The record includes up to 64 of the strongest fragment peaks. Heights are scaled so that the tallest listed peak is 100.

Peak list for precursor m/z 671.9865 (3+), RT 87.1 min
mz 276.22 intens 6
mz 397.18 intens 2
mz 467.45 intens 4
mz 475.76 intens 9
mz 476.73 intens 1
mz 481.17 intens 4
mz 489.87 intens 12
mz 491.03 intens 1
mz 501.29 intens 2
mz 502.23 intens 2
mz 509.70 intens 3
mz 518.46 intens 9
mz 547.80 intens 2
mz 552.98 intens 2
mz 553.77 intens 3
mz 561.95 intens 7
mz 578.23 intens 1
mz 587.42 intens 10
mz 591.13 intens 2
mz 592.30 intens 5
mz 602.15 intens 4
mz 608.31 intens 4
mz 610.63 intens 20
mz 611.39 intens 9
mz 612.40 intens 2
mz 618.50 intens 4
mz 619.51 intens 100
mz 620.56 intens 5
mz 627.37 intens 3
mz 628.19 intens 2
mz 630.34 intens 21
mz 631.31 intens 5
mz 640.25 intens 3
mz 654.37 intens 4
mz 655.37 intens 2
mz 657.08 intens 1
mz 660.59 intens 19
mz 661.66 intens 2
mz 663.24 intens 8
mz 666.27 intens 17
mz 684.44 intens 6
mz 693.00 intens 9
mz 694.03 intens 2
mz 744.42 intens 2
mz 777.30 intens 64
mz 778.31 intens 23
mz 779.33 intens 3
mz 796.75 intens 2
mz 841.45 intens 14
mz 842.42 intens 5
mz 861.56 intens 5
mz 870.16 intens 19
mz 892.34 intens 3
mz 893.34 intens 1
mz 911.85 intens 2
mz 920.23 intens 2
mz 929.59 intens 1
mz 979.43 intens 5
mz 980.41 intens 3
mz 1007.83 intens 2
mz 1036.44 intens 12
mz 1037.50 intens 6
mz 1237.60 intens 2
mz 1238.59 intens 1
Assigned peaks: b10(2+) (619.51) | y7 (777.30) | y7+i (778.31) | b4 (630.34) | b10-18(2+) or b10-17(2+) (610.63) | b15(2+) (870.16) | prec-18(3+) (666.27) | b6 (841.45) | y10 (1036.44) | b7(2+) (489.87) | y11(2+) (587.42) | y13(2+) (693.00) | b8(2+) (518.46) | y6-17 (663.24) | b9(2+) (561.95) | y2 (276.22) | y10+i (1037.50) | b4+i (631.31) | y9 (979.43) | b6+i (842.42) | y8 (892.34) | y9+i (980.41) | b10 (1237.60) | y8+i (893.34) | b10+i (1238.59)
Candidate peptides: {"[+229.1629]-GLTEPNHGSDPGSMETR": "99%"}
Modifications: a TMT 6/10/11-plex tag on the N-terminus
Chemical formula: C79[13C]4H133N24[15N]O31S
Calculated mass: 2012.9425 Da
Precursor mass error: -2.4 ppm
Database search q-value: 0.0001
Protein match: Glutaryl-CoA dehydrogenase, mitochondrial (Gcdh, A6IY64)
Precursor neutral mass: 2012.938 Da
Specificity: one end was not made by the enzyme

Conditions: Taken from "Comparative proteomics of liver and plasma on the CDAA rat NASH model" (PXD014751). The sample was sourced from Rattus norvegicus. Sample conditions: strain: Han Wistar (RjHan:WI); time: 12 weeks on diet; diet: CDAA and CSAA animals mixed in one TMT plex. Proteolysis was carried out with trypsin. The instrument was Orbitrap Fusion Lumos, and the fragmentation method was CID. MS2 resolution: low (0.5 m/z tolerance).